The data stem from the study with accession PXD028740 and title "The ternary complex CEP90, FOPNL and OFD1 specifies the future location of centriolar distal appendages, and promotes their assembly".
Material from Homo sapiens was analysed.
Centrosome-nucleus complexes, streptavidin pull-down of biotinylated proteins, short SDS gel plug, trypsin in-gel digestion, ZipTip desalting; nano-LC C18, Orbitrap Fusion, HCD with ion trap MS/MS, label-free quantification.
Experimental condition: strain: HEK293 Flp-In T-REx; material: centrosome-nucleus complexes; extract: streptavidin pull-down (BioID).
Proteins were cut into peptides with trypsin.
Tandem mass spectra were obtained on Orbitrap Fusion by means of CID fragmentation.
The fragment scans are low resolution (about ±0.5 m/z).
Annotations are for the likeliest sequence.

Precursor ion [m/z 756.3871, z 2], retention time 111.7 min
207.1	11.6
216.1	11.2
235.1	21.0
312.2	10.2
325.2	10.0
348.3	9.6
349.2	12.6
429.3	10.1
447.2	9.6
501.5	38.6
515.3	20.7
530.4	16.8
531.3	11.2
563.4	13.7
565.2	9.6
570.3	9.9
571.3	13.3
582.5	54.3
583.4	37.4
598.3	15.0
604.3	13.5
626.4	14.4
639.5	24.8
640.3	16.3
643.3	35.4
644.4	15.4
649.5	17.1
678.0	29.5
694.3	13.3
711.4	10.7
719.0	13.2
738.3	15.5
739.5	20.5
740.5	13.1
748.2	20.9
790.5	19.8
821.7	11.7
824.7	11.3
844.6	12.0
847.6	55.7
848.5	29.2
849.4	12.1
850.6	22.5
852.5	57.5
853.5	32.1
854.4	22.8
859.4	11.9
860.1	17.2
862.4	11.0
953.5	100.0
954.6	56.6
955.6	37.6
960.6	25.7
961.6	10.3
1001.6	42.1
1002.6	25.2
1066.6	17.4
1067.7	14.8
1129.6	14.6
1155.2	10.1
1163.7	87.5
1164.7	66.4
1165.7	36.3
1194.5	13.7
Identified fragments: 563.4 -> y5; 694.3 -> y6; 852.5 -> y8; 953.5 -> y9; 1066.6 -> y10; 1163.7 -> y11; 582.5 -> y11²⁺; 639.5 -> y12²⁺; 235.1 -> b2; 349.2 -> b3; 429.3 -> b4-NH3; 643.3 -> b6-NH3; 207.1 -> a2; 644.4 -> b6-NH3 M+1; 853.5 -> y8 M+1; 954.6 -> y9 M+1; 1067.7 -> y10 M+1; 1164.7 -> y11 M+1
Top hit: SFNPITGTMLAGFR
Confidence: firm
Next best: none
Precursor error: -0.4 ppm; Bond coverage: 7 of 13; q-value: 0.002; Species: Homo sapiens; Neutral mass: 1510.760 Da; Cleavage: one end was not made by the enzyme; Residues whose order the peaks leave open: S1-F2, G7-T8, L10-R14